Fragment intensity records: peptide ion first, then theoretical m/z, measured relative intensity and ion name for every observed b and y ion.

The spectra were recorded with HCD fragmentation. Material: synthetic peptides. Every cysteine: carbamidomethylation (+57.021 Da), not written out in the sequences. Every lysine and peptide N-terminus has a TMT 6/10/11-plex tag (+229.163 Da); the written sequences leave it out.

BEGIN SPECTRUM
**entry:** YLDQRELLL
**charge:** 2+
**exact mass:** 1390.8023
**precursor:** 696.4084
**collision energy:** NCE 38
132.1019 Th / 2 y1+
245.1860 Th / 9 y2+
393.2336 Th / 22 b1+
453.2558 Th / 12 b5++
506.3176 Th / 15 b2+
517.7770 Th / 16 b6++
574.3191 Th / 16 b7++
621.3445 Th / 100 b3+
630.8611 Th / 15 b8++
643.4138 Th / 3 y5+
749.4031 Th / 6 b4+
771.4723 Th / 67 y6+
886.4993 Th / 5 y7+
999.5833 Th / 7 y8+
END SPECTRUM

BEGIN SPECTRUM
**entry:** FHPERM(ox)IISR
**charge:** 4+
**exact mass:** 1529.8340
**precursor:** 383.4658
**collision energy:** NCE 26
175.1190 Th / 8 y1+
257.6524 Th / 31 b2++
262.1510 Th / 21 y2+
299.5028 Th / 4 b5+++
318.1809 Th / 4 y5++
339.8552 Th / 73 y8+++
348.5146 Th / 2 b6+++
370.7001 Th / 2 b4++
375.2350 Th / 19 y3+
377.2386 Th / 90 b1+
385.5415 Th / 4 y9+++
386.2094 Th / 2 b7+++
396.2314 Th / 8 y6++
460.7527 Th / 25 y7++
488.3191 Th / 8 y4+
509.2791 Th / 100 y8++
514.2975 Th / 85 b2+
END SPECTRUM

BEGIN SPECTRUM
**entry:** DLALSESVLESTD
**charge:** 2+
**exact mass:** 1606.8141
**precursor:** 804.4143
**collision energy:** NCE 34
134.0448 Th / 8 y1+
235.0925 Th / 33 y2+
322.1245 Th / 13 y3+
345.1971 Th / 10 b1+
451.1671 Th / 3 y4+
458.2812 Th / 16 b2+
529.3184 Th / 51 b3+
564.2512 Th / 5 y5+
642.4024 Th / 100 b4+
729.4344 Th / 42 b5+
858.4770 Th / 51 b6+
945.5090 Th / 100 b7+
1044.5775 Th / 68 b8+
1157.6615 Th / 27 b9+
1286.7041 Th / 18 b10+
END SPECTRUM